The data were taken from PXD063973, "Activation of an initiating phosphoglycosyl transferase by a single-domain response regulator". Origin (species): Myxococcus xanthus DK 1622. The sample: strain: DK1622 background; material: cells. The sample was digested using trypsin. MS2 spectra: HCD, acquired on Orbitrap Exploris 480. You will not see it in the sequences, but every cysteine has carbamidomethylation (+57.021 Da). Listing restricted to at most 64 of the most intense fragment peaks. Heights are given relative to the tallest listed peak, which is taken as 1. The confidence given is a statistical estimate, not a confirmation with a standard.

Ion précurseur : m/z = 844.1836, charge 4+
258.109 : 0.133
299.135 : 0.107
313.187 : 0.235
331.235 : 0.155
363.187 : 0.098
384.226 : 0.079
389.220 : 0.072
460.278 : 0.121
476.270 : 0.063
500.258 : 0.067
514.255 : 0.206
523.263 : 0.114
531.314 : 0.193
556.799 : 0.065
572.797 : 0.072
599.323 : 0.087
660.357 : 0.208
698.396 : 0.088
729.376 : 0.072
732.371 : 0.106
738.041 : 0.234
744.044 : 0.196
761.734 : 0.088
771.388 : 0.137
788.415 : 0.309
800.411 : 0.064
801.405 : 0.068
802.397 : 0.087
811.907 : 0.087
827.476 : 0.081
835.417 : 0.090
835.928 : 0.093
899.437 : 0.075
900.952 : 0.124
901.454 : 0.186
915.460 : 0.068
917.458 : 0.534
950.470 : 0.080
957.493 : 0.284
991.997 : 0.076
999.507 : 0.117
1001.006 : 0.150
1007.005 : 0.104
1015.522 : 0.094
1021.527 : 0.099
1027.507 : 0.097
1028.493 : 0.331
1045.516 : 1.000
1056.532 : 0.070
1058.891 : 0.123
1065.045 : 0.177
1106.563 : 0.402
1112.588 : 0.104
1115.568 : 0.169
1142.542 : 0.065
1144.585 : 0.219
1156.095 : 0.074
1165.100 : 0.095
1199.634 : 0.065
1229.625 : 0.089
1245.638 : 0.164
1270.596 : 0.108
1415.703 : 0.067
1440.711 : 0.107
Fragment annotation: 1045.52 y9, 917.46 y8, 1106.56 b20-H2O++, 1028.49 y9-NH3, 788.42 y7, 957.49 b17++, 313.19 b3, 1144.59 y10, 660.36 y6, 514.26 y9-H2O++, 744.04 b20+++, 531.31 y5, 901.45 b16++ 13C, 1065.05 b19++, 1115.57 b20++, 1245.64 y11, 331.24 y3, 1001.01 b18++, 771.39 y7-NH3, 258.11 internal-EQ, 900.95 b16++, 460.28 y4, 999.51 b9, 523.26 y9++, 1112.59 b10, 1027.51 y9-H2O, 1165.10 b21++, 384.23 b4, 992.00 b18-H2O++, 899.44 y8-H2O, 1156.10 b21-H2O++, 572.80 y10++, 1056.53 b19-NH3++, 1415.70 b13, 500.26 b9++, 556.80 b10++, 1199.63 b11
Proposed peptide: AQLATEKEQLSSEKEQLSQTVQEQEAELAK
Assignment confidence: 99%
Mods: none | Chemical formula: C141H237N39O56 | Matched intensity: 73% | Bond coverage: 18 of 29 | From protein: Chemotaxis MotB protein (MXAN_7037, Q1CWS3)